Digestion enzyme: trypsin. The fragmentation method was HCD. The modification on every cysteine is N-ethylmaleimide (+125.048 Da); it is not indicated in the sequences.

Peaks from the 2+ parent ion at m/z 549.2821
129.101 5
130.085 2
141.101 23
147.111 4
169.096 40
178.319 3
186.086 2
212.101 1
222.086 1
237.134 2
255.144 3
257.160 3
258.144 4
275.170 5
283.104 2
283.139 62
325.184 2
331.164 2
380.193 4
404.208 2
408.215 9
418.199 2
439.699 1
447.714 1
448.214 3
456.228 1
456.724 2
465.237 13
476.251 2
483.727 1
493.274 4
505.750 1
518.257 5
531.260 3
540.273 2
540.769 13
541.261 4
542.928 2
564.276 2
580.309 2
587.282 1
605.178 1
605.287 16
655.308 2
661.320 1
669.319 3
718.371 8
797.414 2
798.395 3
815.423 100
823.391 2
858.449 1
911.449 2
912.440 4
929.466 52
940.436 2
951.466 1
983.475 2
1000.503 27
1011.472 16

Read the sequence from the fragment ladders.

The precursor's neutral mass is 1096.550 Da, given m/z 549.2821 and charge 2+.

The y ladder begins at 19.018 (water plus a proton) and is read from the C-terminus:
y1 147.111: +128.093 = K
y2 275.170: +128.059 = Q
y3 404.208: +129.038 = E
y4 518.257: +114.049 = N
y5 605.287: +87.030 = S
y6 718.371: +113.084 = L/I
y7 815.423: +97.052 = P
y8 929.466: +114.043 = N
y9 1000.503: +71.037 = A
Remainder from the last y ion to MH+: 97.05 = P

b series, N-terminal end first, starting from the mass of a proton (1.007):
b2 169.096: +168.089 = a gap, perhaps A + P
b3 283.139: +114.043 = N
b4 380.193: +97.054 = P
b5 493.274: +113.081 = L/I
b6 580.309: +87.035 = S
b8 823.391: +243.082 = a gap, perhaps D + Q, or E + N, or G + W
What is left from the last b ion to MH+ less water: 256.16 = a gap, perhaps K + Q

With a calculated mass of 1096.551 Da, PANPLSNEQK is the matched peptide. The mass differences alone cannot distinguish L from I.

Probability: 99%
Fragment matches: 815.423 = y7 | 283.139 = b3 | 929.466 = y8 | 169.096 = b2 | 1000.503 = y9 | 141.101 = a2 | 605.287 = y5 | 465.237 = y8 2+ | 540.769 = precursor-NH3 2+ | 408.215 = y7 2+ | 718.371 = y6 | 275.170 = y2 | 518.257 = y4 | 129.101 = y1-H2O | 147.111 = y1 | 541.261 = internal PLSNE | 258.144 = y2-NH3 | 912.440 = y8-NH3 | 493.274 = b5 | 380.193 = b4 | 798.395 = y7-NH3 | 669.319 = internal PLSNEQ | 255.144 = a3 | 257.160 = y2-H2O | 823.391 = b8 | 476.251 = b5-NH3 | 540.273 = precursor-H2O 2+ | 456.724 = y8-NH3 2+ | 580.309 = b6 | 130.085 = y1-NH3 | 186.086 = internal AN | 911.449 = y8-H2O | 325.184 = internal NPL | 797.414 = y7-H2O | 404.208 = y3 | 983.475 = y9-NH3 | 456.228 = y8-H2O 2+ | 212.101 = internal NP | 587.282 = y5-H2O